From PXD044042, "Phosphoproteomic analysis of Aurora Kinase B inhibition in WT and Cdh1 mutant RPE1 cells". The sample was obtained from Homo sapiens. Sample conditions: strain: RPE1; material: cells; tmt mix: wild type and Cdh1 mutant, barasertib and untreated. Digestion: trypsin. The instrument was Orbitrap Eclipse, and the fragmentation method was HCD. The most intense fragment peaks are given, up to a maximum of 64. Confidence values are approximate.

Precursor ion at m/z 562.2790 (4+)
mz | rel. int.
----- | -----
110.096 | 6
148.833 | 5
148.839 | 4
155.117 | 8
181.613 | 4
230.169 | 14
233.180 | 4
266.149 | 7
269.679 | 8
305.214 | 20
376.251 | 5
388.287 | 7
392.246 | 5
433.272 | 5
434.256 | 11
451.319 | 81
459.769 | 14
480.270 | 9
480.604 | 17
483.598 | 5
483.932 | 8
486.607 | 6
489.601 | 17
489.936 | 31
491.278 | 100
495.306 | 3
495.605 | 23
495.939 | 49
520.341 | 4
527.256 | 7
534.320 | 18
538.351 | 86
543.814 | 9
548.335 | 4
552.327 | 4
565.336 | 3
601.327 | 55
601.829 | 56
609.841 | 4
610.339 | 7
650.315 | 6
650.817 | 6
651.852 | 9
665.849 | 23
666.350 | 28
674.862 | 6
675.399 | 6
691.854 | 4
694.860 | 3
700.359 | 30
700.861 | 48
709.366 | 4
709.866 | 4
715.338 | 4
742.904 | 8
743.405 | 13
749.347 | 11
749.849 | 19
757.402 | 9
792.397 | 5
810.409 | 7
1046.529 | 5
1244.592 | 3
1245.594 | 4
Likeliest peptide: [TMTpro]-EGALSRVS[Phospho]DES[Phospho]LSK[TMTpro], 0.90 / [TMTpro]-EGALS[Phospho]RVSDES[Phospho]LSK[TMTpro], 0.10
Modified residues: a TMTpro tag on the N-terminus, phosphorylation on S8, phosphorylation on S11 and a TMTpro tag on K14
Matched intensity: 56%
Cleavages seen: 7 of 13
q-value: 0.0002
Protein match: Sodium-dependent phosphate transporter 2 (SLC20A2, Q08357)
Residues: 249-262
Species: Homo sapiens
Residues whose order the peaks leave open: A3-L4, S5-R6, V7-D9, E10-L12
Peaks accounted for under the best match: 269.679: y2^2 | 305.214: cleaved tag | 434.256: b1 | 451.319: y1 | 459.769: b6^2 | 491.278: b2 | 520.341: y2-H2O | 534.320: a3 | 538.351: y2 | 543.814: b8-H3PO4^2 | 601.327: b9-H3PO4^2 | 601.829: b9-H3PO4^2+i | 650.315: b9^2 | 650.817: b9^2+i | 665.849: b10-H3PO4^2 | 666.350: b10-H3PO4^2+i | 675.399: b4 | 749.347: b11-H3PO4^2 | 749.849: b11-H3PO4^2+i